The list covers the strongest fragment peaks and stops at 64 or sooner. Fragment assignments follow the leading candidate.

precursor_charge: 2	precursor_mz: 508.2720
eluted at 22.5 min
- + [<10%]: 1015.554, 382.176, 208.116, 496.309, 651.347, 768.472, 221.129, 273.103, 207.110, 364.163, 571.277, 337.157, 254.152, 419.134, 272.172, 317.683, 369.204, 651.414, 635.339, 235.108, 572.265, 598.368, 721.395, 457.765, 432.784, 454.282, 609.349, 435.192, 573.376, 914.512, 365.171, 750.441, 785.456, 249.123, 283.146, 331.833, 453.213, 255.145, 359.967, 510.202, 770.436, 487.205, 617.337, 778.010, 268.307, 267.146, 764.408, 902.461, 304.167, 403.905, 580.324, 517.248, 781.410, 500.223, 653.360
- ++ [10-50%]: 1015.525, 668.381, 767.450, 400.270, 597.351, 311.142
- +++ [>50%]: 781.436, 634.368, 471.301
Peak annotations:
mz,ion
272.172,y2+
400.270,y3+
471.301,y4+
634.368,y5+
781.436,y6+
235.108,b2+
382.176,b3+
255.145,y2-NH3+
454.282,y4-NH3+
617.337,y5-NH3+
764.408,y6-NH3+
364.163,b3-H2O+
207.110,a2+
283.146,int(FY-CO)
311.142,int(FY)
Likeliest peptide: SFFYAKPR [0.99]
Formula: C50H70N12O11
Cleavages seen: 5 of 7
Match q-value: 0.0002
Protein: TonB-dependent receptor protein (CCNA_00224, A0A0H3C698)
Protein positions: 417-424
Order taken from the database: S1-F2, P7-R8

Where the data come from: Sample organism: Caulobacter vibrioides NA1000. The sample: strain: NA1000; medium: PYE. Cleavage enzyme: trypsin. Spectra from timsTOF Pro.